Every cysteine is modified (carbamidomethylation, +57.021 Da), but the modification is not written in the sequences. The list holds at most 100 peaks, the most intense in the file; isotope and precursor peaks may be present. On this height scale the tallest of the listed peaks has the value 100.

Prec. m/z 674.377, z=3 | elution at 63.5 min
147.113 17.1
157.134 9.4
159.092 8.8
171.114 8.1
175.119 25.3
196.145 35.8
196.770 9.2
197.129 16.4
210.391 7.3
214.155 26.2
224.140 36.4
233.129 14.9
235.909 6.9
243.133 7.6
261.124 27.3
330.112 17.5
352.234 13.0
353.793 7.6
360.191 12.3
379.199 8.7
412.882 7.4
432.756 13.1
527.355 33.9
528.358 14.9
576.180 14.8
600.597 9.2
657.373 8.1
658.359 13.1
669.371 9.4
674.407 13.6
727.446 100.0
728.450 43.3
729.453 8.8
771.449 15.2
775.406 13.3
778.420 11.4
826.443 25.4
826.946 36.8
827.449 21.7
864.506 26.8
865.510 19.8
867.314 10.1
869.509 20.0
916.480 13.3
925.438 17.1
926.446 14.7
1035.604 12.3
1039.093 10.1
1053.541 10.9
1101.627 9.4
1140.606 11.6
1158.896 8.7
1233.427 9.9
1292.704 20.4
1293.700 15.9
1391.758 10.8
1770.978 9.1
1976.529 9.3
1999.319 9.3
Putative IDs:
1. QLKPYVEEGLHPQTIIR (prob. 90%)
PTMs: none
Molecular formula: C92H149N25O26
Monoisotopic mass: 2020.1106 Da
Bond coverage: 5 of 16
Protein match: T-complex protein 1 subunit eta (cct7, A0A8C4EP58)
Taxon: Dicentrarchus labrax
Precursor neutral mass: 2020.109 Da
Order taken from the database: Q1-K3, P4-V6, E7-L10, P12-I16
Fragment annotation: 175.119 y1, 214.155 a2, 224.140 b2-H2O, 352.234 b3-H2O, 360.191 internal PYV, 432.756 y7 2+, 727.446 y6, 728.450 y6 iso1, 729.453 y6 iso2, 826.443 y14 2+, 826.946 y14 2+ iso1, 827.449 y14 2+ iso2, 864.506 y7, 865.510 y7 iso1, 1292.704 y11, 1293.700 y11 iso1

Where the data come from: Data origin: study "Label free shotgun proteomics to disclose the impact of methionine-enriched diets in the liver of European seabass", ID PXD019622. Biological source: Dicentrarchus labrax. Digestion protease: trypsin. Instrument = Q Exactive.